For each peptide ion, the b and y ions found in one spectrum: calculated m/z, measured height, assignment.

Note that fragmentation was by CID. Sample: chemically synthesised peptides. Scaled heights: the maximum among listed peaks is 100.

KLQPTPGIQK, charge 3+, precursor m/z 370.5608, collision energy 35
147.11; 2 = y1
242.19; 3 = b2
271.67; 23 = y5^2
275.17; 2 = y2
284.68; 100 = b5^2
361.71; 2 = b7^2
418.26; 1 = b8^2
445.28; 4 = y4
467.30; 2 = b4
482.28; 5 = b9^2
491.29; 1 = y9^2
542.33; 79 = y5
568.35; 9 = b5
722.42; 1 = b7

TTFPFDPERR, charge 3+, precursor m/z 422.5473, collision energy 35
166.11; 1 = y2^2
175.12; 9 = y1
203.10; 19 = b2
279.16; 25 = y4^2
331.22; 1 = y2
350.17; 2 = b3
410.21; 3 = y6^2
447.22; 35 = b4
458.74; 36 = y7^2
532.27; 100 = y8^2
582.79; 6 = y9^2
594.29; 1 = b5
709.32; 2 = b6

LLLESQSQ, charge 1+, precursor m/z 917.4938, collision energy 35
340.26; 3 = b3
362.17; 10 = y3
449.20; 31 = y4
469.30; 21 = b4
556.33; 18 = b5
578.24; 19 = y5
684.39; 87 = b6
691.33; 60 = y6
771.42; 100 = b7
804.41; 5 = y7

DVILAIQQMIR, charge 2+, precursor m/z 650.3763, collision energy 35
215.10; 12 = b2
288.20; 57 = y2
328.19; 45 = b3
394.73; 4 = y6^2
419.24; 40 = y3
430.24; 5 = y7^2
441.27; 42 = b4
486.79; 16 = y8^2
512.31; 88 = b5
543.33; 49 = y9^2
547.30; 73 = y4
592.86; 5 = y10^2
625.39; 99 = b6
675.36; 90 = y5
753.45; 26 = b7
788.44; 88 = y6
859.48; 94 = y7
881.51; 30 = b8
972.57; 60 = y8
1012.55; 86 = b9
1085.65; 9 = y9
1125.63; 100 = b10

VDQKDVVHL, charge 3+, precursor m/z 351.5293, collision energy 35
132.10; 2 = y1
215.10; 13 = b2
236.13; 1 = b4^2
269.16; 2 = y2
291.67; 1 = y5^2
293.65; 5 = b5^2
343.16; 3 = b3
368.23; 7 = y3
419.74; 30 = y7^2
461.24; 6 = b8^2
467.30; 3 = y4
477.26; 100 = y8^2
582.32; 2 = y5
586.28; 1 = b5

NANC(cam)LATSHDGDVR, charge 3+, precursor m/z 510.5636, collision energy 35
175.12; 2 = y1
186.09; 9 = b2
274.19; 47 = y2
300.13; 3 = b3
349.66; 1 = y6^2
393.18; 3 = y7^2
443.70; 14 = y8^2
446.24; 4 = y4
460.16; 4 = b4
479.22; 11 = y9^2
485.21; 3 = b9^2
535.76; 12 = y10^2
561.26; 2 = y5
573.24; 3 = b5
615.78; 27 = y11^2
628.75; 34 = b12^2
644.28; 4 = b6
672.80; 100 = y12^2
708.32; 9 = y13^2
957.44; 3 = y9

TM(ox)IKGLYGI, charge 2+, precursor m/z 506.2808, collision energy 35
189.12; 41 = y2
249.09; 44 = b2
352.19; 40 = y3
362.17; 19 = b3
412.22; 15 = b7^2
440.73; 32 = b8^2
455.76; 7 = y8^2
465.27; 7 = y4
490.27; 6 = b4
522.29; 6 = y5
547.29; 4 = b5
650.39; 35 = y6
660.37; 57 = b6
763.47; 100 = y7
823.44; 94 = b7
880.46; 42 = b8
910.51; 3 = y8

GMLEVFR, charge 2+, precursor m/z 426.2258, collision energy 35
175.12; 6 = y1
189.07; 33 = b2
302.15; 25 = b3
322.19; 20 = y2
332.19; 61 = y5^2
397.72; 3 = y6^2
421.26; 24 = y3
431.20; 1 = b4
530.26; 14 = b5
550.30; 66 = y4
663.38; 100 = y5
677.33; 5 = b6

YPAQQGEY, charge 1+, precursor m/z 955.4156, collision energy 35
311.12; 1 = y2
332.16; 4 = b3
368.15; 2 = y3
460.22; 26 = b4
496.20; 11 = y4
588.28; 42 = b5
624.26; 15 = y5
645.30; 12 = b6
695.30; 5 = y6
774.34; 100 = b7
792.35; 36 = y7

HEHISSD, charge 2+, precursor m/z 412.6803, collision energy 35
134.04; 5 = y1
221.08; 45 = y2
259.13; 16 = b4^2
267.11; 9 = b2
279.63; 5 = y5^2
302.65; 100 = b5^2
308.11; 19 = y3
346.16; 56 = b6^2
404.17; 86 = b3
421.19; 3 = y4
517.25; 60 = b4
558.25; 3 = y5
604.28; 45 = b5
687.29; 5 = y6

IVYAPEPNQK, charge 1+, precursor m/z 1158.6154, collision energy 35
389.21; 2 = y3
447.26; 2 = b4
486.27; 87 = y4
615.31; 2 = y5
673.36; 3 = b6
712.36; 100 = y6
783.40; 34 = y7
884.45; 3 = b8
946.46; 39 = y8
1012.51; 6 = b9
1045.53; 3 = y9

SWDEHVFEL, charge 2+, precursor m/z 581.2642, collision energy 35
261.14; 8 = y2
274.12; 20 = b2
389.15; 4 = b3
408.21; 6 = y3
451.20; 5 = b7^2
507.28; 31 = y4
515.72; 100 = b8^2
518.19; 2 = b4
537.75; 4 = y8^2
644.34; 3 = y5
655.25; 6 = b5
754.32; 15 = b6
773.38; 4 = y6
888.41; 40 = y7
901.38; 48 = b7
1030.43; 53 = b8

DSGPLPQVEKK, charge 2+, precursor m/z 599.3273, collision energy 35
275.21; 11 = y2
357.14; 3 = b4
364.72; 4 = y6^2
404.25; 4 = y3
470.22; 32 = b5
498.30; 50 = y9^2
503.32; 5 = y4
541.81; 100 = y10^2
567.28; 3 = b6
631.38; 2 = y5
695.34; 2 = b7
728.43; 81 = y6
794.40; 4 = b8
841.51; 4 = y7
923.45; 12 = b9
938.57; 8 = y8
995.59; 4 = y9
1051.54; 3 = b10